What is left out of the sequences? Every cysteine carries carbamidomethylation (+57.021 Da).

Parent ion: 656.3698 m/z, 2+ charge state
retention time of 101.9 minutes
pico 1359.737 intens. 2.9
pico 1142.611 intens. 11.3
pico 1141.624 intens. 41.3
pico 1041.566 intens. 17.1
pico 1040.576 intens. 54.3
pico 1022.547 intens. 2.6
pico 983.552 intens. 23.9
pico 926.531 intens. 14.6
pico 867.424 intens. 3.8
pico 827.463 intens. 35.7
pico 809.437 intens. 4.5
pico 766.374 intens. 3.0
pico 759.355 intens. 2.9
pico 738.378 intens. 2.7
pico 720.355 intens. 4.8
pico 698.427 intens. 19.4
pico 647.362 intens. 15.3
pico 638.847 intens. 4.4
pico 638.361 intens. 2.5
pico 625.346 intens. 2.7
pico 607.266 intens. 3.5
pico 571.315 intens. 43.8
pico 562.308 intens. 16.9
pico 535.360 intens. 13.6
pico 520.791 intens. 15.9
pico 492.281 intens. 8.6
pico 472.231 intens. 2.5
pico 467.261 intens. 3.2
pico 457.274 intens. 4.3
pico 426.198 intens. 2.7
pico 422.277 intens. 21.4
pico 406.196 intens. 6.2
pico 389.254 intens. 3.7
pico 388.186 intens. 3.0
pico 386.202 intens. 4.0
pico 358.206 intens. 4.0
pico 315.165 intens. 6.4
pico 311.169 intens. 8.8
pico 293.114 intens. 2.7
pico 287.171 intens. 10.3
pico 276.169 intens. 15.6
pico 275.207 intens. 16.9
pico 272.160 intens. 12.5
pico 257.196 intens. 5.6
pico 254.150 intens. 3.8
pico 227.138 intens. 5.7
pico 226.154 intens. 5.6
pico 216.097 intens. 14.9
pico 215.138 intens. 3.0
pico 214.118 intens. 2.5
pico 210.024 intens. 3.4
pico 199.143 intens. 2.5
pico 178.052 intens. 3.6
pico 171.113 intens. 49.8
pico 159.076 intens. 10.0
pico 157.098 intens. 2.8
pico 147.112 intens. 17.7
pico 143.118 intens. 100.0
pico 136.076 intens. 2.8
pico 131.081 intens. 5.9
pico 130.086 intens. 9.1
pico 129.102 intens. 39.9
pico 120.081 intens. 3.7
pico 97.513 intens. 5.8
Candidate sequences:
1. GLTGGVEYLFKK (prob. 0.99)
Mods: none; Chemical formula: C62H98N14O17; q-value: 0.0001; Measured neutral mass: 1310.725 Da; Order taken from the database: G1-L2
Assigned peaks:
pico 1359.737 intens. 2.9 "?"
pico 1142.611 intens. 11.3 "?"
pico 1141.624 intens. 41.3 "y10"
pico 1041.566 intens. 17.1 "?"
pico 1040.576 intens. 54.3 "y9"
pico 1022.547 intens. 2.6 "?"
pico 983.552 intens. 23.9 "y8"
pico 926.531 intens. 14.6 "y7"
pico 867.424 intens. 3.8 "?"
pico 827.463 intens. 35.7 "y6"
pico 809.437 intens. 4.5 "?"
pico 766.374 intens. 3.0 "?"
pico 759.355 intens. 2.9 "?"
pico 738.378 intens. 2.7 "?"
pico 720.355 intens. 4.8 "?"
pico 698.427 intens. 19.4 "y5"
pico 647.362 intens. 15.3 "precursor-H2O^2"
pico 638.847 intens. 4.4 "?"
pico 638.361 intens. 2.5 "?"
pico 625.346 intens. 2.7 "?"
pico 607.266 intens. 3.5 "?"
pico 571.315 intens. 43.8 "y10^2"
pico 562.308 intens. 16.9 "y10-H2O^2"
pico 535.360 intens. 13.6 "y4"
pico 520.791 intens. 15.9 "y9^2"
pico 492.281 intens. 8.6 "y8^2"
pico 472.231 intens. 2.5 "?"
pico 467.261 intens. 3.2 "b6-H2O"
pico 457.274 intens. 4.3 "?"
pico 426.198 intens. 2.7 "?"
pico 422.277 intens. 21.4 "y3"
pico 406.196 intens. 6.2 "internal EYL"
pico 389.254 intens. 3.7 "internal LFK"
pico 388.186 intens. 3.0 "internal EYL-H2O"
pico 386.202 intens. 4.0 "b5"
pico 358.206 intens. 4.0 "a5"
pico 315.165 intens. 6.4 "internal TGGV"
pico 311.169 intens. 8.8 "b4-H2O"
pico 293.114 intens. 2.7 "internal EY"
pico 287.171 intens. 10.3 "?"
pico 276.169 intens. 15.6 "internal FK"
pico 275.207 intens. 16.9 "y2"
pico 272.160 intens. 12.5 "b3"
pico 257.196 intens. 5.6 "y2-H2O"
pico 254.150 intens. 3.8 "b3-H2O"
pico 227.138 intens. 5.7 "?"
pico 226.154 intens. 5.6 "?"
pico 216.097 intens. 14.9 "internal TGG"
pico 215.138 intens. 3.0 "internal LT"
pico 214.118 intens. 2.5 "internal GGV"
pico 210.024 intens. 3.4 "?"
pico 199.143 intens. 2.5 "?"
pico 178.052 intens. 3.6 "?"
pico 171.113 intens. 49.8 "b2"
pico 159.076 intens. 10.0 "internal TG"
pico 157.098 intens. 2.8 "internal GV"
pico 147.112 intens. 17.7 "y1"
pico 143.118 intens. 100.0 "a2"
pico 136.076 intens. 2.8 "imm. Y"
pico 131.081 intens. 5.9 "internal TG-CO"
pico 130.086 intens. 9.1 "y1-NH3"
pico 129.102 intens. 39.9 "y1-H2O"
pico 120.081 intens. 3.7 "imm. F"
pico 97.513 intens. 5.8 "?"

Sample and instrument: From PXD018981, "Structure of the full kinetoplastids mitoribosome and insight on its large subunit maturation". Species listed for the study: Leishmania tarentolae and Trypanosoma cruzi cruzi. Proteins precipitated in cold ammonium acetate/methanol, digested with trypsin, analysed by nanoLC-MS/MS on a Q Exactive Plus with EASY-nanoLC 1000, label-free. The digestion used trypsin.